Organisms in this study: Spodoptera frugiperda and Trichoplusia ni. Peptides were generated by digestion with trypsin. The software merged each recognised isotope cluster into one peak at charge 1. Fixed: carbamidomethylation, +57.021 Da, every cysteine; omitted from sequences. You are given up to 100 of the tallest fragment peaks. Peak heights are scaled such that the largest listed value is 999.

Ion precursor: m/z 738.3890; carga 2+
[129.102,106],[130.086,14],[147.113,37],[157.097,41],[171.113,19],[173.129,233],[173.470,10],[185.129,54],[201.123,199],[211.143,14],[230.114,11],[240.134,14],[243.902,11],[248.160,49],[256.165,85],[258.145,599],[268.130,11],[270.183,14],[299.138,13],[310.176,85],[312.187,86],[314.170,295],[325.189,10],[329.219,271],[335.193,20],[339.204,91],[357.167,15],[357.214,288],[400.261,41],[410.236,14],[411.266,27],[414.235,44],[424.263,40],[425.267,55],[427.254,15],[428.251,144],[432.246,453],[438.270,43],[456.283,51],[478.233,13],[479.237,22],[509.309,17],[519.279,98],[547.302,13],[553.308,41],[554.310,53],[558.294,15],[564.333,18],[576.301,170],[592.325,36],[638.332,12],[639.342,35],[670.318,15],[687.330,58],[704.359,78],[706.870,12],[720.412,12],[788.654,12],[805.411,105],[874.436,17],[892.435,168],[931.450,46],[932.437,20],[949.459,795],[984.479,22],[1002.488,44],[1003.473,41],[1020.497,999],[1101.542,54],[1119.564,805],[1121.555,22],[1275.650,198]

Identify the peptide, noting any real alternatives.
SLGVVAGSTQGSPSTK, 0.99

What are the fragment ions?
147.113 [y1]; 248.160 [y2]; 335.193 [y3]; 432.246 [y4]; 519.279 [y5]; 576.301 [y6]; 704.359 [y7]; 805.411 [y8]; 892.435 [y9]; 949.459 [y10]; 1020.497 [y11]; 1119.564 [y12]; 1275.650 [y14]; 638.332 [y14²⁺]; 201.123 [b2]; 258.145 [b3]; 357.214 [b4]; 456.283 [b5]; 129.102 [y1-H2O]; 130.086 [y1-NH3]; 414.235 [y4-H2O]; 558.294 [y6-H2O]; 687.330 [y7-NH3]; 931.450 [y10-H2O]; 932.437 [y10-NH3]; 1002.488 [y11-H2O]; 1003.473 [y11-NH3]; 240.134 [b3-H2O]; 339.204 [b4-H2O]; 438.270 [b5-H2O]; 509.309 [b6-H2O]; 173.129 [a2]; 329.219 [a4]; 157.097 [internal-GV]; 171.113 [internal-LG]; 230.114 [internal-TQ]; 256.165 [internal-GVV]; 270.183 [internal-LGV]

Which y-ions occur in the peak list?
y1, y2, y3, y4, y5, y6, y7, y8, y9, y10, y11, y12 and y14.

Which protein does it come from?
GAS2-like protein pickled eggs (LOC118274467, A0A9R0DCB6, Spodoptera frugiperda), residues 440 to 455; it is shared, with other genes numbering 1.

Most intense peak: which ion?
For m/z 1020.497, the assignment is y11: the last 11 residues (AGSTQGSPSTK), charge 1+.